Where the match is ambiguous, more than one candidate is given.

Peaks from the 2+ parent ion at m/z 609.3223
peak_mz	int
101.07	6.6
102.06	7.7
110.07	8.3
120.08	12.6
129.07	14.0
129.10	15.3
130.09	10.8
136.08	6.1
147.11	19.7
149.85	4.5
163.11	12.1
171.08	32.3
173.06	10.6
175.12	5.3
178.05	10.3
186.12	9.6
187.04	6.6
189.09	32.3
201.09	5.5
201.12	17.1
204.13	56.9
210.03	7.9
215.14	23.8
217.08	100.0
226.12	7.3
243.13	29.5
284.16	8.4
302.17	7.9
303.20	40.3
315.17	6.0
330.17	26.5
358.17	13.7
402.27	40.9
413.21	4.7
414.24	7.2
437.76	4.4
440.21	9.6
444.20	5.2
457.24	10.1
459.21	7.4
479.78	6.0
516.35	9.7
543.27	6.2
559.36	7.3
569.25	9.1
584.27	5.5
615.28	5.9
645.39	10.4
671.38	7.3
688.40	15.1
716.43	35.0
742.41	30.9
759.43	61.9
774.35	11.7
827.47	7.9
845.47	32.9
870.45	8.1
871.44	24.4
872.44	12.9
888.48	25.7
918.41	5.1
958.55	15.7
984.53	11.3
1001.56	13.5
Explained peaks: y1 +K = 147.11 | y2 +G = 204.13 | y3 +V = 303.20 | y4 +V = 402.27 | y5 +R[Deamidated] = 559.36 | y6 +E = 688.40 | y7 +A = 759.43 | y8 +E = 888.48 | y9 +L = 1001.56 | b2 +TD = 217.08 | b3 +L = 330.17 | b4 +E = 459.21 | y1-H2O = 129.10 | y1-NH3 = 130.09 | y2-H2O = 186.12 | y6-NH3 = 671.38 | y7-NH3 = 742.41 | y8-NH3 = 871.44 | y9-NH3 = 984.53 | a2 = 189.09 | a3 = 302.17 | internal EA = 201.09 | internal LE-CO = 215.14 | internal LE = 243.13 | E immonium = 102.06
Call: TDLEAER[Deamidated]VVGK (strong)
Modified residues: citrullination on R7; Explained intensity: 60%; Cleavages seen: 9 of 10; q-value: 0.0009; Order not shown by the fragments: T1-D2

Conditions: Proteolytic enzyme: trypsin. The instrument was Q Exactive, and the fragmentation method was HCD.